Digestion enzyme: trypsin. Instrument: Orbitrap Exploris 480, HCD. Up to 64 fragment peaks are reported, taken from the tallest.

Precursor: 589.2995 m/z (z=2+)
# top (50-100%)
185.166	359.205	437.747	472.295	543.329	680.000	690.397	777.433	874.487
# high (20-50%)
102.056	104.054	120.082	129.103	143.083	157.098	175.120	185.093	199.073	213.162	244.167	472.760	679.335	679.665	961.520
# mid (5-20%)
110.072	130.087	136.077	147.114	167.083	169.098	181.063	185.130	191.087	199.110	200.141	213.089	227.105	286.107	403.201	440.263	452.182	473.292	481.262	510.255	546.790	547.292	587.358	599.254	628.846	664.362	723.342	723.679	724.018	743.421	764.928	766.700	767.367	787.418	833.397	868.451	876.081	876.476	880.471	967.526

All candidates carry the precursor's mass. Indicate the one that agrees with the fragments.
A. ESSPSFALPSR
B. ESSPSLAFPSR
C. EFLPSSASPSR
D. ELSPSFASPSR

Answer: A

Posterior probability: 99%
Assigned peaks: 359.205 y3 | 874.487 y8 | 777.433 y7 | 543.329 y5 | 690.397 y6 | 437.747 y8++ | 472.295 y4 | 175.120 y1 | 185.093 internal SP | 157.098 internal SP-CO | 120.082 immonium F | 199.073 b2-H2O | 102.056 a1 | 961.520 y9 | 403.201 internal PSFA | 167.083 internal SP-H2O | 185.130 internal AL | 286.107 b3-H2O | 481.262 y9++